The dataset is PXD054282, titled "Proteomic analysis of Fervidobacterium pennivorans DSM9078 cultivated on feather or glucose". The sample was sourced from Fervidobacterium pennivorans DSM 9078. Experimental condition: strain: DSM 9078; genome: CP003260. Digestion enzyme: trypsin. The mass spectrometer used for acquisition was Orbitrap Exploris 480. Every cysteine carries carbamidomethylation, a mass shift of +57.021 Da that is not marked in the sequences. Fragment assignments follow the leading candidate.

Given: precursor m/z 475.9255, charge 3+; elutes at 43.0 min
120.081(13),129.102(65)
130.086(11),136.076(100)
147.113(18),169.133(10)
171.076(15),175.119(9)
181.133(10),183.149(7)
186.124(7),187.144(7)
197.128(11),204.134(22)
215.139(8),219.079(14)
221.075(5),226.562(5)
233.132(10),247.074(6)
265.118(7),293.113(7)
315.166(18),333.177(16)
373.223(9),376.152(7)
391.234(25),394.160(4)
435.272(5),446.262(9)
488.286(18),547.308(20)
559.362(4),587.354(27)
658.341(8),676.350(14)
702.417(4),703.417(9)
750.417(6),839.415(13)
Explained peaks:
  129.102 y(1)-H2O
  130.086 y(1)-NH3
  136.076 Y immonium
  147.113 y(1)
  169.133 internal VP-CO
  186.124 y(2)-H2O
  187.144 internal TI-CO
  197.128 internal VP
  204.134 y(2)
  215.139 internal TI
  265.118 internal YE-CO
  293.113 internal YE
  315.166 y(3)-H2O
  333.177 y(3)
  373.223 b(3)-H2O
  376.152 internal YET-H2O
  391.234 b(3)
  394.160 internal YET
  446.262 y(4)
  488.286 b(4)
  547.308 y(5)
  559.362 a(5)
  587.354 b(5)
  658.341 y(6)-H2O
  676.350 y(6)
  750.417 b(6)
  839.415 y(7)
Likeliest peptide: KYVPVYETIEGK
Probability: 0.99
Modified residues: none; Chemical formula: C67H104N14O20; Intensity explained: 81%; Bond coverage: 9 of 11; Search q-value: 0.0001; Source protein: Reverse gyrase (rgy, H9UDK4); Neutral mass: 1424.755 Da; Order not fixed by the main ion series: K1-V3